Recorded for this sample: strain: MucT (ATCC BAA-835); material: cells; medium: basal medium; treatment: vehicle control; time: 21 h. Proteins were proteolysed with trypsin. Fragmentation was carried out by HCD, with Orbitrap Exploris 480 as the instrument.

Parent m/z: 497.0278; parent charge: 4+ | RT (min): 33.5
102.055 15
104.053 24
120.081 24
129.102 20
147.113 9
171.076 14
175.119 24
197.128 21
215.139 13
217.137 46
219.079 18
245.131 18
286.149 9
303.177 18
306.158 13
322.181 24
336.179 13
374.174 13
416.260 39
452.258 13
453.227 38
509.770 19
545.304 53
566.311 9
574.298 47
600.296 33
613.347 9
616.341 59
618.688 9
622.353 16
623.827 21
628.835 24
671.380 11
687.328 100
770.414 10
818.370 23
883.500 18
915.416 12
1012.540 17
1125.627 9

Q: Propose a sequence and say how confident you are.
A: MLELGRKGLEEIAELQR
Reliability: 99%

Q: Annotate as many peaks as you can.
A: 616.341 [y5], 545.304 [y4], 217.137 [a2], 416.260 [y3], 628.835 [b11²⁺], 104.053 [immonium M], 175.119 [y1], 245.131 [b2], 303.177 [y2], 102.055 [immonium E], 374.174 [b3], 618.688 [y16³⁺], 286.149 [y2-NH3]

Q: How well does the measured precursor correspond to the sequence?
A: Expected m/z 497.0267; deviation +2.3 ppm.

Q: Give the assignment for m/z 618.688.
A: The ion at m/z 618.688 is y16³⁺, corresponding to the last 16 residues (LELGRKGLEEIAELQR), charge 3+.

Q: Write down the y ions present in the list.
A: y1, y2, y3, y4, y5 and y16.

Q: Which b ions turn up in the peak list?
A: b2, b3 and b11.